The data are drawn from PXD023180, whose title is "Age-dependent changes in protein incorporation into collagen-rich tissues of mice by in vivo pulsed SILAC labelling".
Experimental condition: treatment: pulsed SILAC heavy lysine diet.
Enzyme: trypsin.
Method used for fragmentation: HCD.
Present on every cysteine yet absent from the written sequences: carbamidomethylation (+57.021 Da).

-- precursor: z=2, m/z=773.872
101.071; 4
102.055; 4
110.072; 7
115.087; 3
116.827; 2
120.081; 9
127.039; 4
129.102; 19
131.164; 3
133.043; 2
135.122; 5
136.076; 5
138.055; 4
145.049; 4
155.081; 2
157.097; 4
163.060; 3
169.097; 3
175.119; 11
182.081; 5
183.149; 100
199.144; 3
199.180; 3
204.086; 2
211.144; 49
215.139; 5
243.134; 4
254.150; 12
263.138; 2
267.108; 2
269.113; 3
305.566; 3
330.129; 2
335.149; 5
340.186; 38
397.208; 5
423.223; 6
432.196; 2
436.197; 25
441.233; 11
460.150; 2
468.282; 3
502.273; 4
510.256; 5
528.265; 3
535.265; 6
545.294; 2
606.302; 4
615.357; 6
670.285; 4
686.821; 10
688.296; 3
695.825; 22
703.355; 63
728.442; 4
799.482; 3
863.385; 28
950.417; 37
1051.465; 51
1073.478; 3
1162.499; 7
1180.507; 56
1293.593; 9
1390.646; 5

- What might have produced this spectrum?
    GVPIETSCPAVTCR 99%

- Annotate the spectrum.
  183.149,internal PI-CO
703.355,y6
1180.507,y10
1051.465,y9
211.144,internal PI
340.186,internal PIE
950.417,y8
863.385,y7
436.197,y3
695.825,y12 2+
129.102,a2
254.150,b3
441.233,internal PIET
175.119,y1
686.821,y12-H2O 2+
1293.593,y11
1162.499,y10-H2O
535.265,y4
215.139,internal IE-CO
335.149,y2
1390.646,y12
243.134,internal IE
102.055,imm. E
606.302,y5
157.097,b2
528.265,internal PIETS
688.296,internal PIETSC
169.097,internal PA
432.196,y7 2+
133.043,imm. C(cam)